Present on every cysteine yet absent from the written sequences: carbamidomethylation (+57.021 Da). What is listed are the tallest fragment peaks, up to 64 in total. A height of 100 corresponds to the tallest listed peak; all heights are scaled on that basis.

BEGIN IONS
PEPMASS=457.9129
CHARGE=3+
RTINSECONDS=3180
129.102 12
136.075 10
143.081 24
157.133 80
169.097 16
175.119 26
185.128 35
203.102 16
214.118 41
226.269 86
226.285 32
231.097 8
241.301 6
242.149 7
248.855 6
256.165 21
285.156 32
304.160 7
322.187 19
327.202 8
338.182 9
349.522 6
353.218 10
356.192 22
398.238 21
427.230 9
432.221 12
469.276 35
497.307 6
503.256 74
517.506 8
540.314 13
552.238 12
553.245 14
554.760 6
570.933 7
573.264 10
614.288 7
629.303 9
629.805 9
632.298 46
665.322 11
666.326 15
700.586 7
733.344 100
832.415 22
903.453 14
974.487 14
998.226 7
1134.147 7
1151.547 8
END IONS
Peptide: ALAAAAAVTEAQER
Match confidence: 0.99
Modified residues: none
Formula: C57H98N18O21
Theoretical neutral mass: 1370.7154 Da
Precursor mass error: +1.1 ppm
Explained intensity: 64%
Protein's organism: Chlamydomonas reinhardtii
Neutral mass: 1370.717 Da
Order not shown by the fragments: A1-L2
Peak identities:
* 143.081 = AA internal
* 157.133 = a2
* 175.119 = y1
* 185.128 = b2
* 203.102 = TE-CO internal
* 214.118 = AAA internal
* 231.097 = TE internal
* 242.149 = AAV internal
* 256.165 = b3
* 285.156 = AAAA internal
* 304.160 = y2
* 327.202 = b4
* 398.238 = b5
* 432.221 = y3
* 469.276 = b6
* 503.256 = y4
* 540.314 = b7
* 614.288 = y5-H2O
* 632.298 = y5
* 733.344 = y6
* 832.415 = y7
* 903.453 = y8
* 974.487 = y9

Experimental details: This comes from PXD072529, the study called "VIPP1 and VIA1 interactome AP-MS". Species in the dataset: Synechocystis sp. PCC 6803 and Chlamydomonas reinhardtii. Digitonin lysis, anti-VIPP1 (Protein A Dynabeads) or anti-FLAG M2 immunoprecipitation, SDS-PAGE, in-gel reduction, alkylation and trypsin digestion; nano-LC C18 with Orbitrap Exploris 480 FAIMS DDA or Orbitrap Astral DIA. Recorded for this sample: extract: co-immunoprecipitation eluate, in-gel trypsin digest. The protease here was trypsin. MS/MS fragmentation: HCD.